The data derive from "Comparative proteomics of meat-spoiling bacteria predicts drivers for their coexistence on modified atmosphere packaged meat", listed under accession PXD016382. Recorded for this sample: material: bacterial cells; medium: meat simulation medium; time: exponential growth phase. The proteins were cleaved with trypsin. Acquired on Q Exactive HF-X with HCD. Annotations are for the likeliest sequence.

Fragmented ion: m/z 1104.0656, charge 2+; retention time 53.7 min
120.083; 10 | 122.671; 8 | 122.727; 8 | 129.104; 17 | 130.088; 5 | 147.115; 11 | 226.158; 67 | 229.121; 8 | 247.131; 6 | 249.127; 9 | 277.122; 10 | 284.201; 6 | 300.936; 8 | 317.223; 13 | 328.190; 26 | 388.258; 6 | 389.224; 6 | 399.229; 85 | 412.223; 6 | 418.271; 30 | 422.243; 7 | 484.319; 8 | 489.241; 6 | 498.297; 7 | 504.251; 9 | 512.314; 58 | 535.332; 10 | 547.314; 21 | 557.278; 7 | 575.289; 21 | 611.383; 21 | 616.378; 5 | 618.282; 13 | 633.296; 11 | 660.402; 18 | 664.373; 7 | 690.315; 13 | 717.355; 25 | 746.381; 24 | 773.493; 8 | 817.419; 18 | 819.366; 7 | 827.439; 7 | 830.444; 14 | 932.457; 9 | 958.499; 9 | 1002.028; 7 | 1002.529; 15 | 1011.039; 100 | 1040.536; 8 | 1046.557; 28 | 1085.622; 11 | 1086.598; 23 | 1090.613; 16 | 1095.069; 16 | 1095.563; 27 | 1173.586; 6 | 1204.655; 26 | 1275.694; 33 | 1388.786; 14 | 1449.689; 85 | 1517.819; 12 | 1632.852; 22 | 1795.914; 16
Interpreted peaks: 147.115 (y1 +K) | 317.223 (y3 +GI) | 418.271 (y4 +T) | 547.314 (y5 +E) | 660.402 (y6 +L) | 773.493 (y7 +I) | 1090.613 (y10 +STE) | 1204.655 (y11 +N) | 1275.694 (y12 +A) | 1388.786 (y13 +L) | 1517.819 (y14 +E) | 1632.852 (y15 +D) | 1795.914 (y16 +Y) | 1011.039 (y18^2+ +PK) | 1046.557 (y19^2+ +A) | 412.223 (b4) | 575.289 (b5 +Y) | 690.315 (b6 +D) | 819.366 (b7 +E) | 129.104 (y1-18) | 130.088 (y1-17) | 1002.028 (y18-18^2+) | 1002.529 (y18-17^2+) | 557.278 (b5-18) | 1095.069 (prec-18^2+) | 1095.563 (prec-17^2+) | 226.158 (PK internal) | 389.224 (PKY internal) | 504.251 (PKYD internal) | 633.296 (PKYDE internal) | 746.381 (PKYDEL internal)
Peptide candidates:
* DAPKYDELANSTEILETGIK (prob. 0.90)
Chemical formula: C96H155N23O36
Precursor error: +7.3 ppm
Matched intensity: 53%
Observed mass: 2206.117 Da
Order taken from the database: P3-K4, S11-E13, G18-I19